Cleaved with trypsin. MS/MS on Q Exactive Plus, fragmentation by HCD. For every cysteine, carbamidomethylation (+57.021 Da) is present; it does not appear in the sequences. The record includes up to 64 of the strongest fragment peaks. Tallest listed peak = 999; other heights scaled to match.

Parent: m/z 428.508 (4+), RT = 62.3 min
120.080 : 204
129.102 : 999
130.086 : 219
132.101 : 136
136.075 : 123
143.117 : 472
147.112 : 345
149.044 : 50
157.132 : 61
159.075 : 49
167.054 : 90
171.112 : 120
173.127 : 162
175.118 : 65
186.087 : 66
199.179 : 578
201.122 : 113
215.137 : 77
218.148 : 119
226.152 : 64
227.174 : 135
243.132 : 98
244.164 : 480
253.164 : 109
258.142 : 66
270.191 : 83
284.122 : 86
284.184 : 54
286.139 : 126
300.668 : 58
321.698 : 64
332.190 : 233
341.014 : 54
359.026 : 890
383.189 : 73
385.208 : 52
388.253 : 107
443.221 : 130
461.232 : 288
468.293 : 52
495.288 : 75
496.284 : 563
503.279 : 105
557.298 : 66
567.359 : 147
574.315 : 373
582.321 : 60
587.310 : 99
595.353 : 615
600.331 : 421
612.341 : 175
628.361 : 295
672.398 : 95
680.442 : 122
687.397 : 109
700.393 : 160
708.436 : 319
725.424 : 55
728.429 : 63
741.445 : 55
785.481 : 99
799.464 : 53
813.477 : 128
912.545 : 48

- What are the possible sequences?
  AVERTLSIIKPDAVAK
Conf.: almost certain, 99%

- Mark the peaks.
  y1-H2O (129.102), a2 (143.117), y6 (600.331), y1 (147.112), y1-NH3 (130.086), b2 (171.112), y2 (218.148), y2-NH3 (201.122), y4 (388.253), y5 (503.279), b5 (557.298), y7 (728.429), y6-H2O (582.321), y6++ (300.668)